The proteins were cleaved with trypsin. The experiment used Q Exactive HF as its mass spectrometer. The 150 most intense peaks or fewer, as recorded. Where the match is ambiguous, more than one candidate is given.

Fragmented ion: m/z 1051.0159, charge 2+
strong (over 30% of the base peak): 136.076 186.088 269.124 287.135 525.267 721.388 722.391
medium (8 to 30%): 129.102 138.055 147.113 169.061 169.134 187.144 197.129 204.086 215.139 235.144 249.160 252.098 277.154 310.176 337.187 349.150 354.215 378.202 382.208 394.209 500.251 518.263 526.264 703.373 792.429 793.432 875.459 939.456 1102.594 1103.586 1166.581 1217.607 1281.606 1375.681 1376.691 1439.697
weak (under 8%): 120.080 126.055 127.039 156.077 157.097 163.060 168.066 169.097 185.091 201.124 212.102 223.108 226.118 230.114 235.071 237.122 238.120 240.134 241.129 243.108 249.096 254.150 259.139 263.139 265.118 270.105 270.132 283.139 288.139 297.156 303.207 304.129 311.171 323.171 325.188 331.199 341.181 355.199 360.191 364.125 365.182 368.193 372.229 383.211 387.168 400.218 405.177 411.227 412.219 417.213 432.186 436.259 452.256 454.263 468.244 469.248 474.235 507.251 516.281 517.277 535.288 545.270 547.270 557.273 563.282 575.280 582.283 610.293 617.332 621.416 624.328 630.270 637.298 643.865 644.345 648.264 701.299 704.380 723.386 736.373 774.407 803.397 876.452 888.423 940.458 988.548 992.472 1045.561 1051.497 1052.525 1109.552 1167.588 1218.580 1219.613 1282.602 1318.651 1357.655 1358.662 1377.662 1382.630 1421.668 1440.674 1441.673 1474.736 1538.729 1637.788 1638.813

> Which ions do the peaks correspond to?
y1 = 147.113, y2 = 310.176, y3 = 411.227, y4 = 468.244, y5 = 525.267, y6 = 624.328, y7 = 721.388, y8 = 792.429, y9 = 939.456, y11 = 1109.552, y12 = 1166.581, y13 = 1281.606, y15 = 1439.697, y16 = 1538.729, b2 = 186.088, b3 = 287.135, b4 = 400.218, b5 = 563.282, b10 = 992.472, y1-H2O = 129.102, y5-H2O = 507.251, y7-H2O = 703.373, y8-H2O = 774.407, y9-CH4SO = 875.459, y10-CH4SO = 988.548, y10-NH3^2+ = 518.263, y11-CH4SO = 1045.561, y12-CH4SO = 1102.594, y12-NH3^2+ = 575.280, y13-CH4SO = 1217.607, y15-CH4SO = 1375.681, y15-H2O = 1421.668, b2-NH3 = 169.061, b3-H2O = 269.124, b3-NH3 = 270.105, b4-H2O = 382.208, b5-H2O = 545.270, b6-H2O = 644.345, b8-NH3 = 803.397, a3 = 259.139, a5 = 535.288, internal VG = 157.097, internal AP = 169.097, internal PV-CO = 169.134, internal TL-CO = 187.144, internal PV = 197.129, internal QT-H2O = 212.102, internal TL = 215.139, internal QT = 230.114, internal YV-CO = 235.144, internal TY-CO = 237.122, internal LY-CO = 249.160, internal PVG = 254.150, internal YV = 263.139, internal TY = 265.118, internal LY = 277.154, internal PVGG = 311.171, internal APVG = 325.188, internal TLY-H2O = 360.191, internal TLY = 378.202, internal PVGGT = 412.219, imm. Y = 136.076, b3 isotope = 288.139, b4-H2O isotope = 383.211, y4 isotope = 469.248, y7-H2O isotope = 704.380, y7 isotope = 722.391, y8 isotope = 793.432, y9 isotope = 940.458, y12 isotope = 1167.588, y13 isotope = 1282.602, y15-CH4SO isotope = 1376.691

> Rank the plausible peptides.
- GQTLYVGTN[+0.9840]GGLM[+15.9949]APVGGTYK (99%)